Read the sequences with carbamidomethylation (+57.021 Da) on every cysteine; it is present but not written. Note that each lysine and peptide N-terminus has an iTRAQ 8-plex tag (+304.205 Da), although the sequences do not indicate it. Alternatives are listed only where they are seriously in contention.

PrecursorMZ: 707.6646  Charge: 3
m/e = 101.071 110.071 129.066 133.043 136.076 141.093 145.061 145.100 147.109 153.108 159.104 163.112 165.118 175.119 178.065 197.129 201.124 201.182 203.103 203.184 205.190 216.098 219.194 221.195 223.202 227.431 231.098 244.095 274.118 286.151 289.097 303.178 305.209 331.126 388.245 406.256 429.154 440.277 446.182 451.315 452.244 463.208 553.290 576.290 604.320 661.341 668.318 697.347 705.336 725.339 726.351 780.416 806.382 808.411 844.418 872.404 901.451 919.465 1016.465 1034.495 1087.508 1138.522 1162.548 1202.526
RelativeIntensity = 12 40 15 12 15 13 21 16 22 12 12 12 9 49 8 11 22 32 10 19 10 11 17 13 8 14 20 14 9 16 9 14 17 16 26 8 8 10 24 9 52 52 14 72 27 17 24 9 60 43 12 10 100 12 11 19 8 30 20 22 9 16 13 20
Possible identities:
#1 M[Oxidation]TN[Deamidated]GFSGADLTEICQR [very strong, 98%]
Elemental formula: C80[13C]7H141N24[15N]O32S2 | Calculated mass: 2119.9821 Da | Precursor mass error: -4.8 ppm | Bond coverage: 15 of 15 | Measured neutral mass: 2119.972 Da
Fragment annotation: Imm-Q at 101.071, internal GA at 129.066, Imm-C(cam) at 133.043, internal SG at 145.061, y1 at 175.119, internal TE-CO at 203.103, internal SGA at 216.098, internal TE at 231.098, internal GAD at 244.095, y2-NH3 at 286.151, internal CQ at 289.097, y2 at 303.178, internal SGAD at 331.126, y3-NH3 at 446.182, b1 at 452.244, y3 at 463.208, b2 at 553.290, y4 at 576.290, b3-CH4SO at 604.320, b4-CH4SO at 661.341, b3 at 668.318, a4 at 697.347, y5 at 705.336, b4 at 725.339, y6 at 806.382, b5-CH4SO at 808.411, a5 at 844.418, b5 at 872.404, y7-H2O at 901.451, y7 at 919.465, b7 at 1016.465, y8 at 1034.495, b8 at 1087.508, y10 at 1162.548, b9 at 1202.526

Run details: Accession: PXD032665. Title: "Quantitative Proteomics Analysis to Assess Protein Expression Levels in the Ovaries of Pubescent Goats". The material is from Capra hircus. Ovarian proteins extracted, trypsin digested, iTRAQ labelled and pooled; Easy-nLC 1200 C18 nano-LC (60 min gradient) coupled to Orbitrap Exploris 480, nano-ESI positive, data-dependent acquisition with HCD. Recorded for this sample: strain: Anhui white goat; material: ovary; itraq mix: prepubertal and pubertal ovaries. The protease used was trypsin.